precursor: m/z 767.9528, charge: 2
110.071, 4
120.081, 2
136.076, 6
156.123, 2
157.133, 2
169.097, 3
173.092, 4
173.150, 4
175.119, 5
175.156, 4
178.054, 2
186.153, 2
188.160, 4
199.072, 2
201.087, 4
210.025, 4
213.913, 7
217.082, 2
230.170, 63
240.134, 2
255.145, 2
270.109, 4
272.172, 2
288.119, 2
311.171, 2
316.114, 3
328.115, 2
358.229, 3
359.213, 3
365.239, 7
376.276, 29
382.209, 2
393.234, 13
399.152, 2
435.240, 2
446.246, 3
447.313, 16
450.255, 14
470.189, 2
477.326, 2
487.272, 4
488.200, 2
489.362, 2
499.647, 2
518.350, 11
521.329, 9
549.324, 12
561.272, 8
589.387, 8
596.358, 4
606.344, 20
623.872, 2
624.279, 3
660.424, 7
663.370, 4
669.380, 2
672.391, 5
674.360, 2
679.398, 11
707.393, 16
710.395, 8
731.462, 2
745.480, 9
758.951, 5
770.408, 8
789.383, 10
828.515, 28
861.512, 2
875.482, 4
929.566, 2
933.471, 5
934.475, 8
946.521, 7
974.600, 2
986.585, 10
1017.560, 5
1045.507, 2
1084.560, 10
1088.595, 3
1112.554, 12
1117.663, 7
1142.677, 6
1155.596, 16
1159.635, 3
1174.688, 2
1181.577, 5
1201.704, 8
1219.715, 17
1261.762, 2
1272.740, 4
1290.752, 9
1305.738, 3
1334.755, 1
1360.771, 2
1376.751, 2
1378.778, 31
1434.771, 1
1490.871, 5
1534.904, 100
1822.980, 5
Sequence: [TMT6plex]-YGVGTPAAAAAK[TMT6plex] 99%
Modifications: a TMT 6/10/11-plex tag on the N-terminus and a TMT 6/10/11-plex tag on K12
Elemental formula: C64[13C]8H117N15[15N]2O19
Calculated mass: 1533.8921 Da
Intensity explained: 57%
Bond coverage: 11 of 11
Measured neutral mass: 1533.891 Da
Order taken from the database: none
Fragment assignments: {"136.076": "immonium Y", "230.170": "tag ion", "240.134": "internal-PAA", "311.171": "internal-PAAA", "365.239": "a1", "376.276": "y1", "382.209": "internal-PAAAA", "393.234": "b1", "447.313": "y2", "450.255": "b2", "518.350": "y3", "521.329": "a3", "549.324": "b3", "589.387": "y4", "606.344": "b4", "660.424": "y5", "679.398": "a5", "707.393": "b5", "731.462": "y6", "758.951": "parent-H2O^2+", "828.515": "y7", "875.482": "b7", "929.566": "y8", "946.521": "b8", "986.585": "y9", "1017.560": "b9", "1088.595": "b10", "1142.677": "y11", "1159.635": "b11", "1534.904": "parent"}

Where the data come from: The material is from Homo sapiens. Digestion protease: trypsin. The instrument used was Q Exactive HF-X. The software merged each recognised isotope cluster into one peak at charge 1.